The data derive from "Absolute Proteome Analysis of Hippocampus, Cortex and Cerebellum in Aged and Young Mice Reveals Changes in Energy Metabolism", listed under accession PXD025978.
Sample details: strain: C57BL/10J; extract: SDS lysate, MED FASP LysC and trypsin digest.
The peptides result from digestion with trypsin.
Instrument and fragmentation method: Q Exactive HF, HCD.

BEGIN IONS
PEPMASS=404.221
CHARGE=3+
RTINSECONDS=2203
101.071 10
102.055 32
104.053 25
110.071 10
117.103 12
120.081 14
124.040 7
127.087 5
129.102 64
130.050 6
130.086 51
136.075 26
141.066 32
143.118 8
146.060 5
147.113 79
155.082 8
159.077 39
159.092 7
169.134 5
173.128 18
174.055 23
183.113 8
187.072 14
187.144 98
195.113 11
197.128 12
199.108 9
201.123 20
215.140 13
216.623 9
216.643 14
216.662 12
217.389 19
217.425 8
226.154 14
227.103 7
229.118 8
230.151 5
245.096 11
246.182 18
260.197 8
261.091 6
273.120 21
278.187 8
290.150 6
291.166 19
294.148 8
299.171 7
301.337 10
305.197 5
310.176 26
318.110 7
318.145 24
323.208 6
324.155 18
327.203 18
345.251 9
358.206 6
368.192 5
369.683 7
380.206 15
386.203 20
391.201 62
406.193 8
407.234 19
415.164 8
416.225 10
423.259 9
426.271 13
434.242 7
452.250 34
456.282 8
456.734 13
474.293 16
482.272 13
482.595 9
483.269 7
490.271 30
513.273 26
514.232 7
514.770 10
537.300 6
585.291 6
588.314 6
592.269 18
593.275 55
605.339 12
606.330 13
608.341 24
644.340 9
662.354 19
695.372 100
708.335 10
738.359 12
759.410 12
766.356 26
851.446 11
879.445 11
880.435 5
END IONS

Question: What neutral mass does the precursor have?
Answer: 1209.641 Da, calculated as (m/z − 1.00728) × 3.

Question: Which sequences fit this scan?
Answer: KPPEPGMEVVK - confident, 99%

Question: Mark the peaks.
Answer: y1 = 147.113; y2 = 246.182; y3 = 345.251; y3 2+ = 173.128; y4 = 474.293; y5 = 605.339; y6 = 662.354; y7 = 759.410; y7 2+ = 380.206; b2 = 226.154; b3 = 323.208; b4 = 452.250; b6 = 606.330; y1-H2O = 129.102; y1-NH3 = 130.086; y4-H2O = 456.282; y6-H2O = 644.340; b3-H2O = 305.197; b4-H2O = 434.242; b6-H2O = 588.314; int(GME) = 318.110; int(PPE) = 324.155; int(EPGM) = 415.164; int(PGMEV) = 514.232; immonium E = 102.055; immonium M = 104.053